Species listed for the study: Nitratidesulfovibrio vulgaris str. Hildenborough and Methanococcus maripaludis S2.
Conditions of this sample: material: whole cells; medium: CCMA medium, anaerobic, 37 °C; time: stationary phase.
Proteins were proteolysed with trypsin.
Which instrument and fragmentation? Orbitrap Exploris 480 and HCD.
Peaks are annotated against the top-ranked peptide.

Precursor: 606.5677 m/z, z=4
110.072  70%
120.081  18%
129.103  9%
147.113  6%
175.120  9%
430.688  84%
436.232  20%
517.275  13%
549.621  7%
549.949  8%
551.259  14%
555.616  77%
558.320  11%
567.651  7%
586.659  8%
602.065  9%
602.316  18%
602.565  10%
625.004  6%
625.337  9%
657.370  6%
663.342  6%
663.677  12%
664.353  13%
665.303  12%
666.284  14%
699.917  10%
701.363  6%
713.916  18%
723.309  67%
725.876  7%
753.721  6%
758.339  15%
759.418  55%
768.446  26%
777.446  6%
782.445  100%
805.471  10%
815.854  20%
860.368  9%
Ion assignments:
y1 175.120
y4 436.232
y5 551.259
y6 666.284
y7 723.309
y8 860.368
y8^2 430.688
y14^3 517.275
y15^3 555.616
b7 759.418
b12^2 657.370
b13^2 713.916
b14^2 782.445
b15^3 567.651
b16^3 586.659
b17^3 625.004
b18^3 663.342
b20^3 701.363
p-H2O^4 602.065
p-NH3^4 602.316
imm(H) 110.072
imm(F) 120.081
p-NH3^4+i 602.565
b17^3+i 625.337
b18^3+i 663.677
Candidate peptides: {"FGAVLRDDRILGLHHGDDGGFR": 0.99}
Elemental formula: C106H163N35O31 | Theoretical neutral mass: 2422.2254 Da | Precursor error: +6.7 ppm | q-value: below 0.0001 | Protein's organism: Nitratidesulfovibrio vulgaris | Neutral mass: 2422.242 Da